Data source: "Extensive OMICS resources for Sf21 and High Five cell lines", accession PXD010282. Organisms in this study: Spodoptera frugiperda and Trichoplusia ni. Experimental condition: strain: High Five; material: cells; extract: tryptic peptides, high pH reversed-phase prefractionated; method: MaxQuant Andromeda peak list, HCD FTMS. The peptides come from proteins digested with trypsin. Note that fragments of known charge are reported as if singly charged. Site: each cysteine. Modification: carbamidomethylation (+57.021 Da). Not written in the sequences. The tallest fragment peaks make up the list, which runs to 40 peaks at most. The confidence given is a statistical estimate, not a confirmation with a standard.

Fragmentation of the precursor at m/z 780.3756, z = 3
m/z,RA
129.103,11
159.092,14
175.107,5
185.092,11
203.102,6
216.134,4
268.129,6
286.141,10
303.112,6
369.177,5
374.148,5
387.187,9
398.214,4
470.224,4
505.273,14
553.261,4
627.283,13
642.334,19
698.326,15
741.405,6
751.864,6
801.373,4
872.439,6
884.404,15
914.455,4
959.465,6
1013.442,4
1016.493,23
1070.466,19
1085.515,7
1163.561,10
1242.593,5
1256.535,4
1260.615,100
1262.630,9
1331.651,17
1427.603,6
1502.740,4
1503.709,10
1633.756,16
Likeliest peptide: TTTTTTVMGNAPFGSMVHGATTR (prob. 99%)
PTMs: none
Error: +0.2 ppm
Backbone bonds with an ion: 12 of 22
Protein match: Protein 4.1 homolog isoform X1 (LOC113494423, A0A7E5VJS5)
Protein positions: 2893-2915
Protein's organism: Trichoplusia ni
Precursor neutral mass: 2338.105 Da
Residues whose order the peaks leave open: T3-V7, G9-N10, G19-R23
Annotated peaks: 175.107 -> a2, 185.092 -> b2-H2O, 203.102 -> b2, 286.141 -> b3-H2O, 303.112 -> internal MGN, 374.148 -> internal MGNA, 387.187 -> b4-H2O, 505.273 -> y5, 642.334 -> y6, 741.405 -> y7, 751.864 -> y15 2+, 872.439 -> y8, 959.465 -> y9, 1016.493 -> y10, 1163.561 -> y11, 1242.593 -> y12-H2O, 1260.615 -> y12, 1331.651 -> y13, 1633.756 -> y16